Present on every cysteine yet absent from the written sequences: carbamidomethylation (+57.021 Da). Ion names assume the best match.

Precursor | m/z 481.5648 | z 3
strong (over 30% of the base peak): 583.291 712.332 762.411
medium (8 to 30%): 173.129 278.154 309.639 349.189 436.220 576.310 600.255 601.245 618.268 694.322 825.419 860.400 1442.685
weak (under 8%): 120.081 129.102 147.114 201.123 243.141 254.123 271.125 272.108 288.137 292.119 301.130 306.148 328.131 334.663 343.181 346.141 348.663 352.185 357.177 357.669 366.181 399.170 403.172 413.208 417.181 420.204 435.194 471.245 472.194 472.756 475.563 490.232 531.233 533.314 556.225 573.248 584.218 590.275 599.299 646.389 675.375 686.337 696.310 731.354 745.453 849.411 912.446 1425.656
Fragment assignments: 120.081 imm. F | 129.102 y1-H2O | 147.114 y1 | 173.129 int. SL-CO | 201.123 int. SL | 271.125 b2-H2O | 272.108 b2-NH3 | 278.154 y2 | 288.137 int. FSA-H2O | 306.148 int. FSA | 309.639 b5++ | 349.189 y3 | 357.177 b6-H2O++ | 357.669 b6-NH3++ | 366.181 b6++ | 403.172 b3 | 413.208 y7++ | 436.220 y4 | 475.563 precursor-H2O+++ | 531.233 b4 | 583.291 y5 | 590.275 a5 | 600.255 b5-H2O | 601.245 b5-NH3 | 618.268 b5 | 694.322 y6-H2O | 712.332 y6 | 731.354 b6 | 825.419 y7 | 860.400 b7 | 912.446 y8 | 1442.685 precursor
What it could be: {"CKNQSLEFSAMK": "99%"}
Calculated monoisotopic mass: 1441.6694 Da; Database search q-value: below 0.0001

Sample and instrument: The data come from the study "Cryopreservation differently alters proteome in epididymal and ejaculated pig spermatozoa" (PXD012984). The sample was sourced from Sus scrofa domesticus. Sperm pellets extracted in urea/thiourea/CHAPS buffer, cleaned by 1D SDS-PAGE, in-gel trypsin digestion; nanoLC C18 180 min gradient on TripleTOF 5600, data-dependent acquisition for the spectral library and SWATH for quantification. Recorded for this sample: material: spermatozoa. The protein sample was treated with trypsin for digestion. Data were collected on TripleTOF 5600.